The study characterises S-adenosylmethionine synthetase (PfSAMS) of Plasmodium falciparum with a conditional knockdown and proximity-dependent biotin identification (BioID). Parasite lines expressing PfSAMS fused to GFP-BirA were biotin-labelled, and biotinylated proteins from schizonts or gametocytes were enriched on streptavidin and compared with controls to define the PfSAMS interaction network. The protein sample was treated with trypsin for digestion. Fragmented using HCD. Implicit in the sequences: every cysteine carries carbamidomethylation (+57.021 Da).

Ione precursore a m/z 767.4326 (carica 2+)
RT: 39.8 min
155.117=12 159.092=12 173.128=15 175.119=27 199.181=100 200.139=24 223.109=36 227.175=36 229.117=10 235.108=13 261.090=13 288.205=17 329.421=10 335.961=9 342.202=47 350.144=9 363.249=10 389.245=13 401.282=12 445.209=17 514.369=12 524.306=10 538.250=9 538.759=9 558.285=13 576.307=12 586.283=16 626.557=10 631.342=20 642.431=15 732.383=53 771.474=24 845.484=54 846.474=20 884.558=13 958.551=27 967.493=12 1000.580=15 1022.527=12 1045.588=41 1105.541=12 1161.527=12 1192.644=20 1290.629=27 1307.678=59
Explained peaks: a2 = 199.18 | y11 = 1307.68 | y7 = 845.48 | y6 = 732.38 | b3 = 342.20 | y9 = 1045.59 | b2 = 227.18 | y8 = 958.55 | y10 = 1192.64 | y5 = 631.34 | y3 = 389.25 | internal FS = 235.11 | b5-18 = 558.29 | b5 = 576.31 | internal LD = 229.12
Putative peptide: LLDFSLLTNQEIK
Certainty: almost certain, 99%
PTMs: none | Precursor mass error: +3.7 ppm | Share of listed intensity explained: 53% | Observed mass: 1532.851 Da